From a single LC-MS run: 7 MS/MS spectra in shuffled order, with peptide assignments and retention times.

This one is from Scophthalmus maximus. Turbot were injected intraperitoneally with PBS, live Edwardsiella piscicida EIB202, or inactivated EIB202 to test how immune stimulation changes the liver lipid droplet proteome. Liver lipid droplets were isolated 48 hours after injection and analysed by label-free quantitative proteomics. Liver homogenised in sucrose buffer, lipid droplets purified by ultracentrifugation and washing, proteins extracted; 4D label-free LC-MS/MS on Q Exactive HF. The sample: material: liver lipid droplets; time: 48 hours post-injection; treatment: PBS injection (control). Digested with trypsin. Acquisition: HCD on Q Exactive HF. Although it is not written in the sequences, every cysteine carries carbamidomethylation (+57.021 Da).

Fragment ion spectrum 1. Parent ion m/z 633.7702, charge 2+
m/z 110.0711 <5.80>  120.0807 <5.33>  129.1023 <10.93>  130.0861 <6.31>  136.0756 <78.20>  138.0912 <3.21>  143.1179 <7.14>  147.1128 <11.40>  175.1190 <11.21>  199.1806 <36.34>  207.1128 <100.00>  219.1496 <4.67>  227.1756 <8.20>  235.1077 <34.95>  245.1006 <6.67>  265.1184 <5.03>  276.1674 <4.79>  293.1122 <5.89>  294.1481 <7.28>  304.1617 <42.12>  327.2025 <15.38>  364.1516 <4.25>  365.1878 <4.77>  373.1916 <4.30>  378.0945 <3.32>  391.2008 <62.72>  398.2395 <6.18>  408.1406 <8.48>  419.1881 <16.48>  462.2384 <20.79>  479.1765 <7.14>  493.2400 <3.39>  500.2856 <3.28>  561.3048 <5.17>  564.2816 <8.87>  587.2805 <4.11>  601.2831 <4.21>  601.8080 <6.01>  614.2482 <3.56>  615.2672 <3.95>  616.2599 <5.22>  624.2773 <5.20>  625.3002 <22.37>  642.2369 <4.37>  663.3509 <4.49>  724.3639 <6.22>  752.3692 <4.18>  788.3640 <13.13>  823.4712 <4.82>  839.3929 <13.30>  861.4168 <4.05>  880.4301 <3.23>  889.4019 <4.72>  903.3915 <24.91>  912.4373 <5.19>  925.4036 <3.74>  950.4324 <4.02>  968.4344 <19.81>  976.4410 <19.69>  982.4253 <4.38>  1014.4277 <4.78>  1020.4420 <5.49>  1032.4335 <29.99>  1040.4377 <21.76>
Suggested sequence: AYEDYYAPM[+15.9949]K
ID confidence: high
Close rivals: n/a
Fragment matches:
y1-H2O	129.1023
y1-NH3	130.0861
immonium Y	136.0756
y1	147.1128
a2	207.1128
b2	235.1077
internal-YE-CO	265.1184
internal-YE	293.1122
y2	294.1481
y3-CH4SO	327.2025
b3	364.1516
y3-H2O	373.1916
y3	391.2008
y4-CH4SO	398.2395
internal-YED	408.1406
y4	462.2384
b4	479.1765
y5-CH4SO	561.3048
a5	614.2482
y5	625.3002
b5	642.2369
y6-CH4SO	724.3639
y6	788.3640
y7-CH4SO	839.3929
y7	903.3915
y8-CH4SO	968.4344
y8-H2O	1014.4277
y8	1032.4335
Probable second peptide in the scan: LIDDM[+15.9949]VAQAM[+15.9949]K, 2+, precursor 633.81. Ions: b2 227.1756, y3 365.1878, y4 493.2400, y5 564.2816, y6 663.3509, y9 1040.4377
Eluted at 14.4 min

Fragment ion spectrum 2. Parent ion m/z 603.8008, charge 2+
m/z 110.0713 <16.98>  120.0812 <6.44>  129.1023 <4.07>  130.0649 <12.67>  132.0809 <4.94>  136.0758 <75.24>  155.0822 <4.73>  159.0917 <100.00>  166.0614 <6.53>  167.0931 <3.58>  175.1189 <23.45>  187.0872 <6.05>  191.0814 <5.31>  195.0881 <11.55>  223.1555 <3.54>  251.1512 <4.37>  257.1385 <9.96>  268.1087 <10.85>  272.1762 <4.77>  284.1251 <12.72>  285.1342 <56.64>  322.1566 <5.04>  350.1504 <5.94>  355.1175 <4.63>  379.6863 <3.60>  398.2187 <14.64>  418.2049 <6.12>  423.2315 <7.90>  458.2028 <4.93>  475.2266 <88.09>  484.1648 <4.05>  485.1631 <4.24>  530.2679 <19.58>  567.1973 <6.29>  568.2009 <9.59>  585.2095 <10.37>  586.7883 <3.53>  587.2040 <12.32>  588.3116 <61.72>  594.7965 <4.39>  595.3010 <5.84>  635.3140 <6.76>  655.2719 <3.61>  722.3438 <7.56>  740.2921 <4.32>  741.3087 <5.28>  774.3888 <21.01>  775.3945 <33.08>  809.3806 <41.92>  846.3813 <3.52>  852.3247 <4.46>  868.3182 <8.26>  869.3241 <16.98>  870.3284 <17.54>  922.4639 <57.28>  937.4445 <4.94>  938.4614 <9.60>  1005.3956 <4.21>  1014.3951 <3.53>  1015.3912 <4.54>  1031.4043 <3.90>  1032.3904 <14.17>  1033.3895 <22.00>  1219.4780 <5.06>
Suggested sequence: FHLSSPDTFR
ID confidence: high
Close rivals: n/a
Fragment matches:
immonium H	110.0713
immonium F	120.0812
y1	175.1189
a2	257.1385
b2	285.1342
b3	398.2187
y3	423.2315
y9++	530.2679
prec-H2O++	594.7965
prec-H2O++ isotope	595.3010
y5	635.3140
y6	722.3438
y7	809.3806
y8	922.4639
Probable second peptide in the scan: GHCETPGEYWLGNER, 3+, precursor 602.26. Ions: b2 195.0881, b3 355.1175, y3 418.2049, y4 475.2266, b5 585.2095, y5 588.3116, y6 774.3888
Eluted at 25.4 min

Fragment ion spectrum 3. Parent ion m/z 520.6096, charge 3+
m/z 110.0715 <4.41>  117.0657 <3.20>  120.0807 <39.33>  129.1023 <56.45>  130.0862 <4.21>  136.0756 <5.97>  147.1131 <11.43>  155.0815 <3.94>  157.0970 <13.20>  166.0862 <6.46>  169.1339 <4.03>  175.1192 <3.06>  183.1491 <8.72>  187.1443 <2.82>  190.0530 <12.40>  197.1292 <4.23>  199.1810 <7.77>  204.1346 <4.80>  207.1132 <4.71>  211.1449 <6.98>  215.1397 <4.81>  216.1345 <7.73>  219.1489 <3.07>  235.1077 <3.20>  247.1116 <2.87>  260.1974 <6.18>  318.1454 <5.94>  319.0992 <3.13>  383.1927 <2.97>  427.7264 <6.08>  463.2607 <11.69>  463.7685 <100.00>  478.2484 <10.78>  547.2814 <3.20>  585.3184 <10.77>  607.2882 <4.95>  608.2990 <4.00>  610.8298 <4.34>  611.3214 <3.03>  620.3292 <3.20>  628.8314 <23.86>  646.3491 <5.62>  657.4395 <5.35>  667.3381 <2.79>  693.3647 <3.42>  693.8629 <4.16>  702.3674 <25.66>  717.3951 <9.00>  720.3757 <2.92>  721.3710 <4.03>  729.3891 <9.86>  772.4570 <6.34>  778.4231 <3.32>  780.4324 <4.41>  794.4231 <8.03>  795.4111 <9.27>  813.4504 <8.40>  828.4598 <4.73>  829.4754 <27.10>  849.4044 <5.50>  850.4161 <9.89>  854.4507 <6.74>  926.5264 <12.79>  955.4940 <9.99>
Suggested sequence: GVFSTITHAVQNTGK
ID confidence: high
Close rivals: n/a
Fragment matches:
immonium H	110.0715
immonium F	120.0807
a2	129.1023
y1-NH3	130.0862
y1	147.1131
b2	157.0970
internal-TI-CO	187.1443
internal-TI-H2O	197.1292
y2	204.1346
internal-FS-CO	207.1132
internal-TI	215.1397
internal-FS	235.1077
y8++	427.7264
y9++	478.2484
y5	547.2814
y11++	585.3184
y12-NH3++	620.3292
y12++	628.8314
y6	646.3491
y13-H2O++	693.3647
y13-NH3++	693.8629
y13++	702.3674
y7	717.3951
y8	854.4507
y9	955.4940
Probable second peptide in the scan: LPGDQGLVLK, 2+, precursor 520.31. Ions: b2 211.1449, y2 260.1974, b4 383.1927, y7 772.4570, y8 829.4754, y9 926.5264
Eluted at 34.2 min

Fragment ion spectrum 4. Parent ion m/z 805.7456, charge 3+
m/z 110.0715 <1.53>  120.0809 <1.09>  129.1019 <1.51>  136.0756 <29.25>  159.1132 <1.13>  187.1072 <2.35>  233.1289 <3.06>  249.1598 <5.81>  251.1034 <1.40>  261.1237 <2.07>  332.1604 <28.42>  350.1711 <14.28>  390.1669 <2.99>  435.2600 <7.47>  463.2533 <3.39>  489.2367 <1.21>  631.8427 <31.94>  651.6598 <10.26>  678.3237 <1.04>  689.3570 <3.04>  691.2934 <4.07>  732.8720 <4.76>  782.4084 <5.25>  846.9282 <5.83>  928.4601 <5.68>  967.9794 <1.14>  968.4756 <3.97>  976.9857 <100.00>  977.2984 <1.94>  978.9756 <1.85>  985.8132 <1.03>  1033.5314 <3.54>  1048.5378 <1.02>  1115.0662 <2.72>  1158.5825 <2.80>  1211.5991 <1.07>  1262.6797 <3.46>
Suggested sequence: VSYIPYEVSDPVECLHVRPR
ID confidence: high
Close rivals: n/a
Fragment matches:
immonium H	110.0715
immonium Y	136.0756
a2	159.1132
b2	187.1072
internal-PY-CO	233.1289
internal-SY	251.1034
internal-PY	261.1237
b3-H2O	332.1604
b3	350.1711
internal-PYE	390.1669
a4	435.2600
b4	463.2533
internal-PYEV	489.2367
y10++	631.8427
y11++	689.3570
internal-PYEVSD	691.2934
y12++	732.8720
y13++	782.4084
y14++	846.9282
y15++	928.4601
y16-H2O++	967.9794
y16-NH3++	968.4756
y16++	976.9857
y17++	1033.5314
y8-H2O	1048.5378
y18++	1115.0662
y19++	1158.5825
y10	1262.6797
Eluted at 48.2 min

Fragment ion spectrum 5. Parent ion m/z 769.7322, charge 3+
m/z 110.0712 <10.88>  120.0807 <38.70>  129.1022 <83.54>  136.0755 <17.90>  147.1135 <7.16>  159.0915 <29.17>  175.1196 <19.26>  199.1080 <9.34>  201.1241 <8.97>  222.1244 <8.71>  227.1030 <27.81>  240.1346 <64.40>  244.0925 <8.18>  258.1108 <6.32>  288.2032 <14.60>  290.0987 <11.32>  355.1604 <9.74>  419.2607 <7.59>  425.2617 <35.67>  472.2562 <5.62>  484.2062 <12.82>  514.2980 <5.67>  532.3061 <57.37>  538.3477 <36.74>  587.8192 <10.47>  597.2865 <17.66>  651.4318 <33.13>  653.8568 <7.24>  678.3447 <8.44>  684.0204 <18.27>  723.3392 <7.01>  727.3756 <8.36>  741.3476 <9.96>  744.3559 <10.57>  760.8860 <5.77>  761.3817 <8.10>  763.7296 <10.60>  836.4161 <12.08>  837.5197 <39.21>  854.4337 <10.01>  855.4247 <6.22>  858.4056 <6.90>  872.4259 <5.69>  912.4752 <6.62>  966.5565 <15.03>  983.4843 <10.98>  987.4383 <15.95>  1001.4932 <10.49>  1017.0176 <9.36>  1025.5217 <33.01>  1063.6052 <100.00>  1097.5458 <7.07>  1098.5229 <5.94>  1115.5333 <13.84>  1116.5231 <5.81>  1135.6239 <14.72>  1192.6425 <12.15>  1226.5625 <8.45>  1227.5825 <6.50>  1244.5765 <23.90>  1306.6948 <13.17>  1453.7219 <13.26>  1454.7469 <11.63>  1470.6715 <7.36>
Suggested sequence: EKPEQELFNEPEWLIHLR
ID confidence: high
Close rivals: n/a
Fragment matches:
immonium H	110.0712
immonium F	120.0807
immonium W	159.0915
y1	175.1196
internal-PE-CO	199.1080
internal-PE	227.1030
b2-H2O	240.1346
internal-NE	244.0925
internal-EQ	258.1108
y2	288.2032
internal-PEQ	355.1604
y6++	419.2607
y3	425.2617
internal-PEQE	484.2062
y8++	532.3061
y4	538.3477
y9-H2O++	587.8192
internal-PEQEL	597.2865
y5	651.4318
y10++	653.8568
y16+++	684.0204
b6-H2O	723.3392
y11++	727.3756
b6	741.3476
internal-PEQELF	744.3559
prec-H2O+++	763.7296
b7-H2O	836.4161
y6	837.5197
b7	854.4337
y14++	912.4752
y7	966.5565
b8-H2O	983.4843
b8	1001.4932
y16-NH3++	1017.0176
y16++	1025.5217
y8	1063.6052
b9-H2O	1097.5458
b9-NH3	1098.5229
b9	1115.5333
y9	1192.6425
b10-H2O	1226.5625
b10	1244.5765
y10	1306.6948
b12	1470.6715
Eluted at 61.4 min

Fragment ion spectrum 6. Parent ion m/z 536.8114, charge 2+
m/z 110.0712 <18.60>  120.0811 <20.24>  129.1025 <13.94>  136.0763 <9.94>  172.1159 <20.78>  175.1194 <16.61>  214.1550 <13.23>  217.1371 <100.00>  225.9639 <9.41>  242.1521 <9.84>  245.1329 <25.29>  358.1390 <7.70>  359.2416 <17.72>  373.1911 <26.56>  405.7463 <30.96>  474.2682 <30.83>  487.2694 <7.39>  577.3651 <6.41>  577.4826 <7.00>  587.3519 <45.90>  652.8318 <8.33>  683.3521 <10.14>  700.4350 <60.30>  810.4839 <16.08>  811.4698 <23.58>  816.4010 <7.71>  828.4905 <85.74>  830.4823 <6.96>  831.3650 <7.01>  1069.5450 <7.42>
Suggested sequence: MIQLIDIAR
ID confidence: high
Close rivals: n/a
Fragment matches:
y1	175.1194
internal-IQ-CO	214.1550
a2	217.1371
internal-IQ	242.1521
b2	245.1329
y3	359.2416
b3	373.1911
y7-H2O++	405.7463
y4	474.2682
y5	587.3519
y6	700.4350
y7-H2O	810.4839
y7-NH3	811.4698
y7	828.4905
Eluted at 54.8 min

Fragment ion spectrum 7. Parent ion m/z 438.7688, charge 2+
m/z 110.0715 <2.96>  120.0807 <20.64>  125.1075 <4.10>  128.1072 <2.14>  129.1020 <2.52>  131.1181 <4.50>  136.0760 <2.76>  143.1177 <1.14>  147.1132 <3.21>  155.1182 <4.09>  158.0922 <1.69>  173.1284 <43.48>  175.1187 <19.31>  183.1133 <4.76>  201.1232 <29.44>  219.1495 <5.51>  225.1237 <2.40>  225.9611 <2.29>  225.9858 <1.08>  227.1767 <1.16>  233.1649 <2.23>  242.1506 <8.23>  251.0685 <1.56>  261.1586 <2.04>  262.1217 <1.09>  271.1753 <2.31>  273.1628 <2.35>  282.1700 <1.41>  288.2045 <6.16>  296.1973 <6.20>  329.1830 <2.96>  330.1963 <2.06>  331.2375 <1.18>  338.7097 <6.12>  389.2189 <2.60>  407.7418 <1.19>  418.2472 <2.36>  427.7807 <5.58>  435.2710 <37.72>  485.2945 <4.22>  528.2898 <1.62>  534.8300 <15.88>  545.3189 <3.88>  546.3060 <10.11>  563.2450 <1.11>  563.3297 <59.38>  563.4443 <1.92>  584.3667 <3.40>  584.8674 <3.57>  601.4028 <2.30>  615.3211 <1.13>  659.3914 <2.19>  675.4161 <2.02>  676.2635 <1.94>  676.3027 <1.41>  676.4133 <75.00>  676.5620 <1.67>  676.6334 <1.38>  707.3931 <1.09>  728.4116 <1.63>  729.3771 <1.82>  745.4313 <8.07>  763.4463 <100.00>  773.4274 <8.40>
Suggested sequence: LSLQFLR
ID confidence: high
Close rivals: n/a
Fragment matches:
immonium F	120.0807
y1-NH3	158.0922
a2	173.1284
y1	175.1187
b2-H2O	183.1133
b2	201.1232
internal-FL-CO	233.1649
internal-LQ	242.1506
internal-FL	261.1586
y2-NH3	271.1753
y4++	282.1700
y2	288.2045
b3-H2O	296.1973
internal-SLQ	329.1830
y5-NH3++	330.1963
y5++	338.7097
internal-LQF	389.2189
y3-NH3	418.2472
y3	435.2710
y4-H2O	545.3189
y4-NH3	546.3060
y4	563.3297
y5-NH3	659.3914
y5	676.4133
y6-H2O	745.4313
y6	763.4463
Eluted at 50.1 min